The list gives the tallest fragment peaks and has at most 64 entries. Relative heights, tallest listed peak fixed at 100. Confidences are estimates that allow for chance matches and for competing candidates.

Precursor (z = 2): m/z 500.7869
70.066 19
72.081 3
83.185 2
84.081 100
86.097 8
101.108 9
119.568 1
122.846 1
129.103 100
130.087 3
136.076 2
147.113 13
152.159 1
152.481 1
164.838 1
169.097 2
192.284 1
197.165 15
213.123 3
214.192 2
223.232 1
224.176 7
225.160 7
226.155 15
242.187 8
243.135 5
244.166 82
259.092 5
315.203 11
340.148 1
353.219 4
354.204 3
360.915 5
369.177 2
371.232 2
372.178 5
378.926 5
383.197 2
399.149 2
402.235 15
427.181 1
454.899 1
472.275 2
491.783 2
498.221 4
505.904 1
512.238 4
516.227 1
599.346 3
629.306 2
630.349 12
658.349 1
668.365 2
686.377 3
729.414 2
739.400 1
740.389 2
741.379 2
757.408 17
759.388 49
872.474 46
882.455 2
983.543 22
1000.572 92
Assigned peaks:
m/z 147.113: y1 +K
m/z 244.166: y2 +P
m/z 315.203: y3 +A
m/z 402.235: y4 +S
m/z 630.349: y6 +EV
m/z 759.388: y7 +E
m/z 872.474: y8 +L
m/z 242.187: b2 +KL
m/z 371.232: b3 +E
m/z 599.346: b5 +EV
m/z 686.377: b6 +S
m/z 757.408: b7 +A
m/z 129.103: y1-H2O
m/z 130.087: y1-NH3
m/z 226.155: y2-H2O
m/z 741.379: y7-H2O
m/z 224.176: b2-H2O
m/z 225.160: b2-NH3
m/z 353.219: b3-H2O
m/z 354.204: b3-NH3
m/z 668.365: b6-H2O
m/z 739.400: b7-H2O
m/z 740.389: b7-NH3
m/z 101.108: a1
m/z 214.192: a2
m/z 729.414: a7
m/z 491.783: precursor-H2O 2+
m/z 1000.572: precursor
m/z 169.097: internal AP
m/z 243.135: internal LE
m/z 259.092: internal EE
m/z 372.178: internal LEE
m/z 70.066: Imm-P
m/z 72.081: Imm-V
m/z 84.081: Imm-K-NH3
m/z 86.097: Imm-L/I
Possible peptides:
#1 KLEEVSAPK (99%)
Mods: none | Calculated monoisotopic mass: 999.5601 Da | Precursor error: -0.8 ppm | Matched intensity: 88% | Bonds covered: 7 of 8 | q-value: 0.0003 | Taxon: Verticillium dahliae | Residues the ladder does not order: E4-V5

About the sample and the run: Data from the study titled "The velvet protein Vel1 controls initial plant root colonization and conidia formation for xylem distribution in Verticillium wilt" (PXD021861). The sample was prepared from Verticillium dahliae JR2. Sample details: strain: JR2; material: mycelium; medium: potato dextrose medium; time: 72 h growth; extract: GFP-Trap affinity pull-down. Proteolysis was carried out with trypsin. Acquisition was done on Q Exactive HF. Where isotope peaks gave a fragment's charge, it was converted to its singly charged m/z.